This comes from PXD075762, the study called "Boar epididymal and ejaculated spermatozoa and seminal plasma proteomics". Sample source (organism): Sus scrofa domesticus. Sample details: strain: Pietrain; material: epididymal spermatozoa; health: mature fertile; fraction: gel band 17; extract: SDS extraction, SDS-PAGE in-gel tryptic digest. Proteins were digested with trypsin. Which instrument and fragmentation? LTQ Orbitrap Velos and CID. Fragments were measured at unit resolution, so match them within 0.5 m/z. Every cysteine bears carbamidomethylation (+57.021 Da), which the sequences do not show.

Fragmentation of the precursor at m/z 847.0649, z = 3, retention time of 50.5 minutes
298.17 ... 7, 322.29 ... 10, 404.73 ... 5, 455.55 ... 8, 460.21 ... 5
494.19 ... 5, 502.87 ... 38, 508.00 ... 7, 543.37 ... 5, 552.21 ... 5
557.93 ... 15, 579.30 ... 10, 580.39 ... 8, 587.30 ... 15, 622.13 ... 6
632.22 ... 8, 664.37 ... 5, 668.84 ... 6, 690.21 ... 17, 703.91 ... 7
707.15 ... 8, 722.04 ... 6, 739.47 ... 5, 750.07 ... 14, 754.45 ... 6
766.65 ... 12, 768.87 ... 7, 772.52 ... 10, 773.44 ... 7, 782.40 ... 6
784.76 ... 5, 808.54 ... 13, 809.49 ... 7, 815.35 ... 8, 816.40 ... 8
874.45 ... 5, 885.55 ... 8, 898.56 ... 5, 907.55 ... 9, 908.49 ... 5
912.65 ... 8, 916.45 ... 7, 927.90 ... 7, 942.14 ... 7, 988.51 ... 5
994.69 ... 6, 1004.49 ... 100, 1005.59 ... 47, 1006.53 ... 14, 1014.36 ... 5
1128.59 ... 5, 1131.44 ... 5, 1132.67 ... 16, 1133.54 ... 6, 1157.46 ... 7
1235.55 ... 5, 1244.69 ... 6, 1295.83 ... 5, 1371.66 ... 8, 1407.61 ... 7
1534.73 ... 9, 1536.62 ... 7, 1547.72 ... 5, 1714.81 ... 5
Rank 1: KYYSTEIQDDYQPVTQQEFR selected as M+1 (fairly high)
Calculated monoisotopic mass: 2537.1710 Da | Share of listed intensity explained: 51% | Observed mass: 2538.173 Da (M+1 peak)
Annotated peaks:
298.17 ... 7 ?, 322.29 ... 10 y(2), 404.73 ... 5 ?, 455.55 ... 8 ?, 460.21 ... 5 ?
494.19 ... 5 ?, 502.87 ... 38 y(8)²⁺, 508.00 ... 7 ?, 543.37 ... 5 ?, 552.21 ... 5 ?
557.93 ... 15 ?, 579.30 ... 10 y(4), 580.39 ... 8 ?, 587.30 ... 15 ?, 622.13 ... 6 ?
632.22 ... 8 ?, 664.37 ... 5 ?, 668.84 ... 6 ?, 690.21 ... 17 ?, 703.91 ... 7 b(11)²⁺
707.15 ... 8 y(5), 722.04 ... 6 ?, 739.47 ... 5 ?, 750.07 ... 14 ?, 754.45 ... 6 ?
766.65 ... 12 ?, 768.87 ... 7 ?, 772.52 ... 10 b(6), 773.44 ... 7 ?, 782.40 ... 6 ?
784.76 ... 5 ?, 808.54 ... 13 y(6), 809.49 ... 7 y(6)+i, 815.35 ... 8 ?, 816.40 ... 8 b(13)²⁺
874.45 ... 5 ?, 885.55 ... 8 b(7), 898.56 ... 5 ?, 907.55 ... 9 y(7), 908.49 ... 5 y(7)+i
912.65 ... 8 ?, 916.45 ... 7 b(15)²⁺, 927.90 ... 7 ?, 942.14 ... 7 ?, 988.51 ... 5 ?
994.69 ... 6 ?, 1004.49 ... 100 y(8), 1005.59 ... 47 y(8)+i, 1006.53 ... 14 ?, 1014.36 ... 5 ?
1128.59 ... 5 b(9), 1131.44 ... 5 ?, 1132.67 ... 16 y(9), 1133.54 ... 6 y(9)+i, 1157.46 ... 7 ?
1235.55 ... 5 ?, 1244.69 ... 6 ?, 1295.83 ... 5 y(10), 1371.66 ... 8 ?, 1407.61 ... 7 ?
1534.73 ... 9 b(12), 1536.62 ... 7 ?, 1547.72 ... 5 ?, 1714.81 ... 5 ?